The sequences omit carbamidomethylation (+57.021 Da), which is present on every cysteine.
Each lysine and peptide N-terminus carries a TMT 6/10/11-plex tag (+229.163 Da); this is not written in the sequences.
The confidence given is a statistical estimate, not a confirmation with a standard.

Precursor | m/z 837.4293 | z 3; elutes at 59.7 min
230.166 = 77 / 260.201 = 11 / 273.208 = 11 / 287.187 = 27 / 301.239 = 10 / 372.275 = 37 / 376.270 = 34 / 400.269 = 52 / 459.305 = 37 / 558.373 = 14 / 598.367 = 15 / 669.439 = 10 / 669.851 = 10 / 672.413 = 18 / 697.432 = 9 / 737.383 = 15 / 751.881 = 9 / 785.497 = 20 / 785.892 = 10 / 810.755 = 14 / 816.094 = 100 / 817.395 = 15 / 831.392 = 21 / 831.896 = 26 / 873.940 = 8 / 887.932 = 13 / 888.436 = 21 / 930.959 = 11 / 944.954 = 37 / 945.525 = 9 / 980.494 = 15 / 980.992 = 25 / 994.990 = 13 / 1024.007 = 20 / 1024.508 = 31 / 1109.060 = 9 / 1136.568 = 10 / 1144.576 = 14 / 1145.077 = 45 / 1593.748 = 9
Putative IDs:
1. GLPTVRPCNNYCLNVM(+15.99)K (confidence 99%)
Mods: oxidation on M16
Calculated monoisotopic mass: 2509.3009 Da
Intensity explained: 67%
Cleavages seen: 9 of 16
Protein match: Glypican-6 (Gpc6, Q9R087)
Residues: 259-275
Taxon: Mus musculus
Precursor neutral mass: 2509.266 Da
Residues the ladder does not order: P3-T4, R6-N10, Y11-C12, V15-M16
Labelled peaks:
mz,ion
376.270,y1 +K
287.187,b1 +G
400.269,b2 +L
598.367,b4 +PT
697.432,b5 +V
669.851,b10^2+
831.392,b12^2+ +YC
887.932,b13^2+ +L
944.954,b14^2+ +N
459.305,y2-64
558.373,y3-64
672.413,y4-64
785.497,y5-64
945.525,y6-64
1593.748,y11-64
372.275,a2
669.439,a5
816.094,prec-64^3+
230.166,tag ion
831.896,b12^2+ 13C
888.436,b13^2+ 13C

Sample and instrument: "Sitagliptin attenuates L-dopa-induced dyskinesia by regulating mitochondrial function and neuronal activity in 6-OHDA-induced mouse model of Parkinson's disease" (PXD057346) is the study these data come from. The origin of the sample is Mus musculus. The proteins had been digested by trypsin. Measured on Orbitrap Exploris 240 (HCD).